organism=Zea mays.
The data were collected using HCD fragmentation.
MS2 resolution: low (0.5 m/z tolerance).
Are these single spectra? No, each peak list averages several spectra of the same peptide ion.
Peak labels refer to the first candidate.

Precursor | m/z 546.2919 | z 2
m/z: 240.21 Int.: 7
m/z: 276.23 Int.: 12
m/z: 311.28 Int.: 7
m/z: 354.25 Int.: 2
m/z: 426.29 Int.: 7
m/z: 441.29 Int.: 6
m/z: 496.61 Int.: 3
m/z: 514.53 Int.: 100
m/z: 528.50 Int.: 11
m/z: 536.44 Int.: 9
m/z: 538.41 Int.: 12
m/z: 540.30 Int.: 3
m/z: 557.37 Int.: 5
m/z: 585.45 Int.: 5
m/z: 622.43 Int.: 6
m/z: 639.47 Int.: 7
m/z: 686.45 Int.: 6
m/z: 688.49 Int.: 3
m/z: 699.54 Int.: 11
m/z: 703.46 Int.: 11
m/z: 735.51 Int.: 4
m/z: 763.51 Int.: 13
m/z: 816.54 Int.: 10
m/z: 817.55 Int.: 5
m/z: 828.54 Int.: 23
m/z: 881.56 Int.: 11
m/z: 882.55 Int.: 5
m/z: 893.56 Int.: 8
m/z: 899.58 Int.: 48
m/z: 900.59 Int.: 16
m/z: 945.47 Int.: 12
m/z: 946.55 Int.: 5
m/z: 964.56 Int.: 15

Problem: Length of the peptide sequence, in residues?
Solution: The peptide is 9 residues long.

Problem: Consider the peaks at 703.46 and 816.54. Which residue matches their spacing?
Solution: Measured gap 113.08 versus residue mass 113.08: a match to leucine or isoleucine (L/I).

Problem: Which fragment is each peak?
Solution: [(276.23, "y2 +EK"), (536.44, "y4 +M(+15.99)L"), (763.51, "y6 +NL"), (703.46, "b6"), (816.54, "b7 +L"), (945.47, "b8 +E"), (311.28, "b3-H2O"), (426.29, "b4-NH3"), (538.41, "b5-H2O"), (686.45, "b6-NH3"), (528.50, "a5"), (817.55, "b7 isotope")]

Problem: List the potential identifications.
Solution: KAENLM(+15.99)LEK
Confidence: 99%

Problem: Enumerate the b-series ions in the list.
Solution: b6, b7 and b8.

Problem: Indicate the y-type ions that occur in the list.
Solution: y2, y4 and y6.

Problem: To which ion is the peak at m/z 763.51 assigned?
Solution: The annotation at m/z 763.51 is y6, which stands for the last 6 residues (NLMLEK), charge 1+.